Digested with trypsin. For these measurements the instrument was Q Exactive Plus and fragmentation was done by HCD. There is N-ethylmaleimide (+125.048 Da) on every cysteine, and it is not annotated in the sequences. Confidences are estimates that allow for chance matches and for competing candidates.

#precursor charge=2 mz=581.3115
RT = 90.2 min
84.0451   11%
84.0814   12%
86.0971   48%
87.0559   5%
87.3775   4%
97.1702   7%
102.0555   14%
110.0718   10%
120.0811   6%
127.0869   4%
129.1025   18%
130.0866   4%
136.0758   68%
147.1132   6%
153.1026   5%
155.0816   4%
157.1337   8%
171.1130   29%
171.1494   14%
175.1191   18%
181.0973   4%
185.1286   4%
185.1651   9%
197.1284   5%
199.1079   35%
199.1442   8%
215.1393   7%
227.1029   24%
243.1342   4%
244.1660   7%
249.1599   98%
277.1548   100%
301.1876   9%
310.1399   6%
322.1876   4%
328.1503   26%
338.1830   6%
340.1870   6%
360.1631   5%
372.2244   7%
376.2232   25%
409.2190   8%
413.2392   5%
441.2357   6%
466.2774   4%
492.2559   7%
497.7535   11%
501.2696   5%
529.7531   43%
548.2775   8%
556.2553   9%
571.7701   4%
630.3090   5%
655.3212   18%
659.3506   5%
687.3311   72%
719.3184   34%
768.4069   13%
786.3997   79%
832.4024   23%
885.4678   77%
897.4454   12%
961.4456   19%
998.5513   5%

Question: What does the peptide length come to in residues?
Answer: A total of 11 residues.

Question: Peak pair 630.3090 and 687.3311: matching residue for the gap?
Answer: The interval measures 57.0221 and matches glycine (G), residue mass 57.0215.

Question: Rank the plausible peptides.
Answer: YLVVGEEAGPK
Reliability: near certain, 99%

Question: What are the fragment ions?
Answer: {"147.11": "y1+", "244.17": "y2+", "301.19": "y3+", "372.22": "y4+", "501.27": "y5+", "630.31": "y6+", "687.33": "y7+", "786.40": "y8+", "885.47": "y9+", "998.55": "y10+", "277.15": "b2+", "376.22": "b3+", "129.10": "y1-H2O+", "130.09": "y1-NH3+", "249.16": "a2+", "127.09": "int. GP-CO", "155.08": "int. GP", "171.15": "int. VV-CO", "199.14": "int. VV", "84.05": "E-H2O immonium", "84.08": "K-NH3 immonium", "86.10": "L/I immonium", "102.06": "E immonium", "136.08": "Y immonium"}

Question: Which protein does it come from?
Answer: Replication factor C subunit 1 (Gnf1, P35600), residues 277 to 287.

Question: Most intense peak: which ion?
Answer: The peak at m/z 277.1548 is assigned to b2+, which represents the first 2 residues (YL), charge 1+.